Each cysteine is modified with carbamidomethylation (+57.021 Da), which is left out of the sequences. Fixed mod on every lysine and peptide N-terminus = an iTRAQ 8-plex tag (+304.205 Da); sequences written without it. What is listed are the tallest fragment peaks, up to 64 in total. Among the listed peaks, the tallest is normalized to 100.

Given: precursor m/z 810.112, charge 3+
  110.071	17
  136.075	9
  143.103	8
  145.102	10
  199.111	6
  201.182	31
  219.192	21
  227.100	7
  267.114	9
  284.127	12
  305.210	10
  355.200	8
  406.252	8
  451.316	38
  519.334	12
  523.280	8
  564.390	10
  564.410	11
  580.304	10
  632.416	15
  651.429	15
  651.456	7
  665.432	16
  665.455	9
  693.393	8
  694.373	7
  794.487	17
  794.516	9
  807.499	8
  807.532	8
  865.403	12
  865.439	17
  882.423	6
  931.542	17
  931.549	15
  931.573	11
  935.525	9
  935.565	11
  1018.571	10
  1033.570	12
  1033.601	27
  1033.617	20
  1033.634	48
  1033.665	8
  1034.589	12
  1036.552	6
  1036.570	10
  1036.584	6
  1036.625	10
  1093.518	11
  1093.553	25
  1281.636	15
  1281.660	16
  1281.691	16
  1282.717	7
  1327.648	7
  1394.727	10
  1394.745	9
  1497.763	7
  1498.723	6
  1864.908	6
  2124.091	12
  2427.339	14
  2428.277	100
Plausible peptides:
1) SMGLGDLDFSAVHETLK | 99%
Calculated monoisotopic mass: 2427.2929 Da; Explained intensity: 24%; Cleavages seen: 11 of 16; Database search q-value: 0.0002; Observed mass: 2427.314 Da; Order not fixed by the main ion series: S1-M2, G5-D6, L7-D8, F9-S10, A11-V12
Peak assignments:
451.316  y1
564.410  y2
665.455  y3
794.487  y4
931.549  y5
523.280  b2
580.304  b3
693.393  b4
865.439  b6
1093.553  b8
1327.648  b10
1497.763  b12
882.423  b14^2
1864.908  b15
110.071  Imm-H
305.210  whole tag
Probably mixed in: TILSSETMNIPEGVSIK (3+, m/z 809.79): y3 651.429, y7 1033.617, b7 1036.584, b9 1281.660, b10 1394.745

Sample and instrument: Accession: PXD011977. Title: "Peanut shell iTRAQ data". The sample originates from Arachis hypogaea. Sample details: run type: fraction series; material: shell; extract: high-pH reversed-phase peptide fraction; itraq channels: mixed treatment conditions. Protein cleavage by trypsin. Instrument of acquisition: TripleTOF 5600.